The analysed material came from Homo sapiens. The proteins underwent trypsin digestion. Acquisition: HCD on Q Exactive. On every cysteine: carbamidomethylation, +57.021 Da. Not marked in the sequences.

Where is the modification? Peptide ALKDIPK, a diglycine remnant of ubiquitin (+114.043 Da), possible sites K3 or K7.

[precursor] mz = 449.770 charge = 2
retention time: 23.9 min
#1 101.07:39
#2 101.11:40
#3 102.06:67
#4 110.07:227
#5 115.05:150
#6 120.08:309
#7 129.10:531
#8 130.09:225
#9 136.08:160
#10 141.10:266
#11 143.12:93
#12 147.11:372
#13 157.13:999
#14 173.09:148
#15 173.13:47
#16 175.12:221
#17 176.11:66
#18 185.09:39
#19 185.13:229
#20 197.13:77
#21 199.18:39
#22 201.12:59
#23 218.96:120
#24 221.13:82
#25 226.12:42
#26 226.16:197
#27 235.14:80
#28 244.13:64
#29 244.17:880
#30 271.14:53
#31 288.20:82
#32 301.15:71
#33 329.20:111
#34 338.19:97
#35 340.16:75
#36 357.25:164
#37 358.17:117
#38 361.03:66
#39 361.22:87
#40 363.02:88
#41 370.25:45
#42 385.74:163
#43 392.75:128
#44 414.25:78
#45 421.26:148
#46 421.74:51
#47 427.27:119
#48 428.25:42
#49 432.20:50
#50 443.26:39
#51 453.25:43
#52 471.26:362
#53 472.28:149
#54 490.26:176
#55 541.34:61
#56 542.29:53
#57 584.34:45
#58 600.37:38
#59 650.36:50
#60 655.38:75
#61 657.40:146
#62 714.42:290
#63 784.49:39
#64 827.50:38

Compatible with y1 at 147.11, y2 at 244.17 and y3 at 357.25: K3. Not compatible: K7. ALK[GG]DIPK, with K3 as the site.

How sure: 99%
Assigned peaks:
101.11: immonium K
129.10: y1-H2O
130.09: y1-NH3
147.11: y1
157.13: a2
185.13: b2
226.16: y2-H2O
244.17: y2
357.25: y3
414.25: y6++
427.27: b3
471.26: internal LK[GG]D
472.28: y4
542.29: b4
584.34: internal LK[GG]DI
655.38: b5
714.42: y5
827.50: y6